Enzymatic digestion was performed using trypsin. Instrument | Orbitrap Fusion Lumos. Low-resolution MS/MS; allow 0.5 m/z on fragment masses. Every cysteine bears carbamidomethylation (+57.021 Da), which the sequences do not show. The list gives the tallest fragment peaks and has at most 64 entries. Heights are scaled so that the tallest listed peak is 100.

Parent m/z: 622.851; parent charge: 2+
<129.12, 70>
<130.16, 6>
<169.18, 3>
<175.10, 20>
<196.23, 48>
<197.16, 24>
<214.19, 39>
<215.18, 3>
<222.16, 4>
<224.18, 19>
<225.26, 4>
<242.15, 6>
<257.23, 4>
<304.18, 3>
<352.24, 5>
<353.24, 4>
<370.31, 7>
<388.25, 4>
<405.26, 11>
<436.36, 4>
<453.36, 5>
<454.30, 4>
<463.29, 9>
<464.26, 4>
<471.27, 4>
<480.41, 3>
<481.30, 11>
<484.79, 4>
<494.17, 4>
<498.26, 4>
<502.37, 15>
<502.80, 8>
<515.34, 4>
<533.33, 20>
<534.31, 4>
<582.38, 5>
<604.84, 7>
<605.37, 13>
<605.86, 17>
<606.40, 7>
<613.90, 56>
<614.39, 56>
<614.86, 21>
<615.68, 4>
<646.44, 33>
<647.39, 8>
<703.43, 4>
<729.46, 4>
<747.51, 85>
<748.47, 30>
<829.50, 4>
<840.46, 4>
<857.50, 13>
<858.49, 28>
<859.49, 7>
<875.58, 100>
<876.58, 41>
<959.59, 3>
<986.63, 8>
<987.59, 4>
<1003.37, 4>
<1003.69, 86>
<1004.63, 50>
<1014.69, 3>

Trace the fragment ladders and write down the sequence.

The precursor ion (m/z 622.851, charge 2+) has a neutral mass of 1243.687 Da.

y ions in order from the C-terminus, measured from water plus a proton (19.018):
y1 175.10: +156.08 = R
y2 304.18: +129.08 = E
y3 405.26: +101.08 = T
y4 533.33: +128.07 = K/Q
y5 646.44: +113.11 = L/I
y6 747.51: +101.07 = T
y7 875.58: +128.07 = K/Q
y8 1003.69: +128.11 = K/Q
From the final y ion to the full peptide (MH+): 241.00 = a gap that fits K/Q + L/I (order open)

For the b series, read from the N-terminus and start from a proton (1.007):
b2 242.15: +241.14 = a gap that fits K/Q + L/I (order open)
b3 370.31: +128.16 = K/Q
b4 498.26: +127.95 = K/Q
b 840.46: +342.20 = a gap that fits R + W (order open)
Delta mass, final b ion to full peptide (MH+ minus water): 386.22 = unidentified residues

Reading, N- to C-terminus: [241.14](K/Q)(K/Q)TL(K/Q)TER (unresolved stretches are given as masses). Each L may be isoleucine.

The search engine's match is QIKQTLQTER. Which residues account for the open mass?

Gap 241.14 -> QI (241.143)
The whole peptide comes to 1243.688 Da, against 1243.687 measured.

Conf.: 0.99
Fragment matches: y1 (175.10) | a2 (214.19) | b2-18 (224.18) | b2 (242.15) | y2 (304.18) | b3-18 (352.24) | b3 (370.31) | y3-17 (388.25) | y3 (405.26) | b4-18 (480.41) | b4-17 (481.30) | b4 (498.26) | y8(2+) (502.37) | y4-18 (515.34) | y4 (533.33) | y4 isotope (534.31) | b5-17 (582.38) | p-18(2+) (613.90) | y5 (646.44) | y5 isotope (647.39) | y6-18 (729.46) | y6 (747.51) | y6 isotope (748.47) | b7 (840.46) | y7-18 (857.50) | y7-17 (858.49) | y7-17 isotope (859.49) | y7 (875.58) | y7 isotope (876.58) | y8-17 (986.63) | y8-17 isotope (987.59) | y8 (1003.69) | y8 isotope (1004.63)